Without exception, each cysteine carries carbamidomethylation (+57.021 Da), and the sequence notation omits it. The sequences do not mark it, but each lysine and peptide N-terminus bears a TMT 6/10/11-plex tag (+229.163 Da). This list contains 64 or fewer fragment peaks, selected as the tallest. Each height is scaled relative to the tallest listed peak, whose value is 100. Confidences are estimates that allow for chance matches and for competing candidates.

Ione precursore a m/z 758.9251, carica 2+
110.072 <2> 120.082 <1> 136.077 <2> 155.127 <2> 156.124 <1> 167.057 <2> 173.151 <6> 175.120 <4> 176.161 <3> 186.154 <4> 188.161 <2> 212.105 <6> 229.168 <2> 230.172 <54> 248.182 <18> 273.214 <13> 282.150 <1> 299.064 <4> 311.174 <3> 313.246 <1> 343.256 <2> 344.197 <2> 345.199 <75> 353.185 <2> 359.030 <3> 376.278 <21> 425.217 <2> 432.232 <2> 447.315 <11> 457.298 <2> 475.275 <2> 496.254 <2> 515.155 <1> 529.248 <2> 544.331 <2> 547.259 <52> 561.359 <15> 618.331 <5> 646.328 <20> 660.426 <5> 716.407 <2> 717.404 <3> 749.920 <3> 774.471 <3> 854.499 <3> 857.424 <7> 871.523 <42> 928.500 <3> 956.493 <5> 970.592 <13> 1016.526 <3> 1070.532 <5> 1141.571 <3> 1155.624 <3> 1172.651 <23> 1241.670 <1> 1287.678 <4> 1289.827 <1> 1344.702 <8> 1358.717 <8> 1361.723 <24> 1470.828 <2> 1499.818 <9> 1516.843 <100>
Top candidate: N(+0.98)SDVPNVNAK, 0.99
Explained intensity: 77%
Backbone bonds with an ion: 9 of 9
Measured neutral mass: 1515.836 Da
Residues whose order the peaks leave open: none
Peaks accounted for:
  376.278 y1 +K
  447.315 y2 +A
  561.359 y3 +N
  660.426 y4 +V
  774.471 y5 +N
  871.523 y6 +P
  970.592 y7 +V
  1172.651 y9 +SD
  345.199 b1 +N(+0.98)
  432.232 b2 +S
  547.259 b3 +D
  646.328 b4 +V
  857.424 b6 +PN
  956.493 b7 +V
  1070.532 b8 +N
  1141.571 b9 +A
  544.331 y3-NH3
  854.499 y6-NH3
  1155.624 y9-NH3
  529.248 b3-H2O
  618.331 a4
  928.500 a7
  749.920 p-H2O++
  1516.843 p
  212.105 int. PN
  311.174 int. VPN
  425.217 int. PNVN
  496.254 int. PNVNA
  230.172 tag ion

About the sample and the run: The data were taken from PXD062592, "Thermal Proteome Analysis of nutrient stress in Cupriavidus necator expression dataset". Sample: Cupriavidus necator H16. Recorded for this sample: strain: H16; material: cells. Proteolysis was carried out with trypsin. Mass spectrometer: Q Exactive. Charge deconvolution was applied to those fragments whose charge was readable.